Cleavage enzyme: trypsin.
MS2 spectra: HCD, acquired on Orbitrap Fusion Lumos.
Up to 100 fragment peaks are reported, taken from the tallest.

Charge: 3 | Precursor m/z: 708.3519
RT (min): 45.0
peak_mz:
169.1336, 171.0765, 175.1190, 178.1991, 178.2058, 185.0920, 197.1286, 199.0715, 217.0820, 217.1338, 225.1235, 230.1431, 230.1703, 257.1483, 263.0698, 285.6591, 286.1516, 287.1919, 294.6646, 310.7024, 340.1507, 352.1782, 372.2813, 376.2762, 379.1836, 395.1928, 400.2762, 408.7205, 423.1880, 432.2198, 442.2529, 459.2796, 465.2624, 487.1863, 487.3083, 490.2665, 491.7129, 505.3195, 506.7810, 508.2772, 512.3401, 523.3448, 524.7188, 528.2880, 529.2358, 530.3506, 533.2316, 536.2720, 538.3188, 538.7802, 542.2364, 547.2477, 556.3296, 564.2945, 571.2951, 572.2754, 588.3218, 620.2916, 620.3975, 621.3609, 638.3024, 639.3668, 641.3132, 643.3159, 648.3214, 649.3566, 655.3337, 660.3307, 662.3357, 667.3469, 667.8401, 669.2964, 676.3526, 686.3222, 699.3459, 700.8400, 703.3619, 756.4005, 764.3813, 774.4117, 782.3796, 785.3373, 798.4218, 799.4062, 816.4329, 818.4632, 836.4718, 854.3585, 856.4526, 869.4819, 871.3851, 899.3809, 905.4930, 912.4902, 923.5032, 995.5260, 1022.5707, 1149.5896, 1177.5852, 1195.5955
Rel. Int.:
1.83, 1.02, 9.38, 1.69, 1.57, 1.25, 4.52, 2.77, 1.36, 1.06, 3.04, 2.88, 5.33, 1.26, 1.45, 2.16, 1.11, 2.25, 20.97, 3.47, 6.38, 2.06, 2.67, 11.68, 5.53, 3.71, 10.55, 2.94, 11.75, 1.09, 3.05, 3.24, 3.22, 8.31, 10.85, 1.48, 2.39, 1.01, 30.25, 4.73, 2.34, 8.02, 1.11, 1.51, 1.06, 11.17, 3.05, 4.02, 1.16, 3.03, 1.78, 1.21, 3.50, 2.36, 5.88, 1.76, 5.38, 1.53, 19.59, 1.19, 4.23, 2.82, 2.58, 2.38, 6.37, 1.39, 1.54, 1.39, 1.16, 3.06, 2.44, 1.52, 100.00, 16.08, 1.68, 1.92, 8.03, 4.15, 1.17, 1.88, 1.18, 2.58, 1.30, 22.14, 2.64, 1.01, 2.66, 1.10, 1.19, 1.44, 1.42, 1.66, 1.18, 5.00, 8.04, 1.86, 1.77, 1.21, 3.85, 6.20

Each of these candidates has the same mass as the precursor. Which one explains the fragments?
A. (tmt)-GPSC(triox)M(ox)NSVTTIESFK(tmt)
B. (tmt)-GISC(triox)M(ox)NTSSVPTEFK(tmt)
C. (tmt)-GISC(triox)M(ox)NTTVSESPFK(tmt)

It's C: (tmt)-GISC(triox)M(ox)NTTVSESPFK(tmt). Totals of matched b and y ions: 3 for A, 8 for B and 13 for C.

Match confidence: fairly high, 90%
Interpreted peaks:
mz,ion
376.2762,y1 +K(tmt)
523.3448,y2 +F
620.3975,y3 +P
310.7024,y3++
836.4718,y5 +ES
923.5032,y6 +S
1022.5707,y7 +V
287.1919,b1 +(tmt)-G
400.2762,b2 +I
487.3083,b3 +S
638.3024,b4 +C(triox)
785.3373,b5 +M(ox)
899.3809,b6 +N
818.4632,y5-H2O
905.4930,y6-H2O
620.2916,b4-H2O
372.2813,a2
871.3851,a6
230.1703,tag ion